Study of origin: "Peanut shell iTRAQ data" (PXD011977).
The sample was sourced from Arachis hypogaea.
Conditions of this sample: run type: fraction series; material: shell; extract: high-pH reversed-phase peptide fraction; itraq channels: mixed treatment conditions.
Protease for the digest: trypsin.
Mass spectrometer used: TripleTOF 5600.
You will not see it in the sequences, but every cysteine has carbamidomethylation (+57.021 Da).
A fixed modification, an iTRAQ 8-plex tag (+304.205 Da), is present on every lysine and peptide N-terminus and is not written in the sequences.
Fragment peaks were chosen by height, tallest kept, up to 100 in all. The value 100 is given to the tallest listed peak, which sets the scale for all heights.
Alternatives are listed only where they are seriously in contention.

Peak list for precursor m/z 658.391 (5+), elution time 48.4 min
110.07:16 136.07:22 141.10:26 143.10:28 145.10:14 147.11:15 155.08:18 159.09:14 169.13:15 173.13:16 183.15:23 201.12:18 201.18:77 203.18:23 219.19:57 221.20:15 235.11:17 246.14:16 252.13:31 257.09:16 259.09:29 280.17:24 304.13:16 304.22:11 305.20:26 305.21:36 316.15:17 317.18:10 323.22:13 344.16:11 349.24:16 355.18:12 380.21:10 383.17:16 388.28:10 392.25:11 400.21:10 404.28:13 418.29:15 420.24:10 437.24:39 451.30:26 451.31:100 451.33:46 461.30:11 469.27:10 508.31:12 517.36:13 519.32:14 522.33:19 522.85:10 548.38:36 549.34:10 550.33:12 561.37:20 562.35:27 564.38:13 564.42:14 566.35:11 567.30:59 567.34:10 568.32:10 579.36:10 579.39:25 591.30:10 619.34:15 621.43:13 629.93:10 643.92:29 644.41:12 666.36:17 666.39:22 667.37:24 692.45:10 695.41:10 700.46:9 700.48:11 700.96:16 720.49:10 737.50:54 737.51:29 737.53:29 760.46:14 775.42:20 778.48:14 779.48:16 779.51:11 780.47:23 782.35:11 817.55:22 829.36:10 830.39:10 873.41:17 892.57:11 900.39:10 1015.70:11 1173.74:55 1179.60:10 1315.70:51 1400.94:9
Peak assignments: y1 (451.31); b4^2 (522.85); y2-NH3 (562.35); b6^2 (643.92); y3 (692.45); b7^2 (700.46); b1 (737.51); y4 (779.48); b2-NH3 (817.55); y5 (892.57); b5 (1173.74)
Candidate: KPPIEILPPGMMSLDAPISIQK
Probability correct: 0.90
Could also be: none
Modified residues: only the fixed ones | Intensity explained: 16% | Bonds covered: 9 of 21 | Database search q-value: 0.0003